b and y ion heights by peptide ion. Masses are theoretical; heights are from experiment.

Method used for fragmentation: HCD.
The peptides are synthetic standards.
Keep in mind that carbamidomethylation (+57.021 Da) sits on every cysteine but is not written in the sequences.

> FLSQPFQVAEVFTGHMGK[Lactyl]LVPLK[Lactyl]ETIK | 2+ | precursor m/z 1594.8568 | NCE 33
261.160 23 b2
361.245 18 y3
476.250 10 b4
490.287 12 y4
690.403 18 y5
900.540 100 y7

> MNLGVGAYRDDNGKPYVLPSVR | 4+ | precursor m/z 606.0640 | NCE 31
175.119 14 y1
229.640 4 y4^2+
246.091 70 b2
274.187 1 y2
359.175 9 b3
416.196 4 b4
417.248 1 y7^2+
458.272 35 y4
465.774 39 y8^2+
487.256 2 y13^3+
515.265 2 b5
529.821 3 y9^2+
530.256 4 b15^3+
539.290 1 y14^3+
558.332 1 y10^2+
571.356 23 y5
572.286 1 b6
615.354 1 y11^2+
617.323 2 y16^3+
636.331 15 y17^3+
655.328 1 b18^3+
669.353 10 y18^3+
670.425 25 y6
672.867 1 y12^2+
688.360 8 y19^3+
726.055 9 y20^3+
730.381 1 y13^2+
764.069 4 y21^3+
794.880 1 b15^2+
833.488 14 y7
889.963 3 y15^2+
925.481 2 y16^2+
930.541 100 y8
953.992 11 y17^2+
982.488 1 b18^2+
1003.526 3 y18^2+
1032.037 9 y19^2+
1058.636 1 y9
1077.515 2 b10
1192.542 1 b11
1229.700 1 y11
1363.606 1 b13
1588.754 1 b15

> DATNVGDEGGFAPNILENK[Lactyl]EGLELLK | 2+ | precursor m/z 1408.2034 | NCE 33
147.113 8 y1
187.071 15 b2
260.197 10 y2
288.119 11 b3
373.281 13 y3
402.162 21 b4
501.230 34 b5
502.324 18 y4
558.252 5 b6
615.408 4 y5
672.429 39 y6
673.279 4 b7
801.472 23 y7
802.321 5 b8
841.472 5 y14^2+
859.343 2 b9
916.364 8 b10
1001.588 19 y8
1063.433 7 b11
1115.631 35 y9
1134.470 7 b12
1244.673 34 y10
1357.757 38 y11
1470.841 9 y12
1584.884 4 y13
1681.937 100 y14
1752.974 29 y15
1900.043 5 y16
1957.064 6 y17

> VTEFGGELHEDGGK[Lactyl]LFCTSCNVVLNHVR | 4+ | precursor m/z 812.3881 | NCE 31
175.119 37 y1
201.123 100 b2
263.148 7 y4^2+
274.187 21 y2
319.690 3 y5^2+
330.166 27 b3
369.224 8 y6^2+
411.246 23 y3
418.759 2 y7^2+
475.780 5 y8^2+
477.234 7 b4
525.289 39 y4
534.256 2 b5
555.795 2 y9^2+
591.277 11 b6
599.311 2 y10^2+
638.373 61 y5
664.791 5 b13^2+
678.340 1 y17^3+
720.320 1 b7
737.442 71 y6
764.849 4 b14^2+
803.385 4 y13^2+
821.391 2 b15^2+
836.510 20 y7
950.553 21 y8
970.463 1 b9
1049.826 1 y27^3+
1074.520 1 y18^2+
1214.532 2 b11
1328.575 9 b13
1523.711 1 y26^2+
1528.691 4 b14
1641.776 2 b15
1788.844 1 b16

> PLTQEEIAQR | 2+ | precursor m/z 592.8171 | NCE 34
175.119 12 y1
211.144 29 b2
303.178 3 y2
312.192 9 b3
374.215 12 y3
437.225 1 y7^2+
440.250 3 b4
487.299 12 y4
487.749 2 y8^2+
569.293 2 b5
616.341 21 y5
698.336 2 b6
745.384 32 y6
811.420 1 b7
873.442 27 y7
882.457 1 b8
974.490 100 y8
1087.574 28 y9

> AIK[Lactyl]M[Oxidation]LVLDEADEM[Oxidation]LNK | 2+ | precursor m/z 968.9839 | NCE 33
147.113 19 y1
185.128 10 b2
261.156 20 y2
374.240 12 y3
385.245 99 b3
521.275 20 y4
532.280 58 b4
645.364 36 b5
650.318 24 y5
744.432 18 b6
765.345 18 y6
836.382 22 y7
965.424 30 y8
1080.451 56 y9
1193.535 100 y10
1292.604 52 y11
1405.688 42 y12
1552.723 13 y13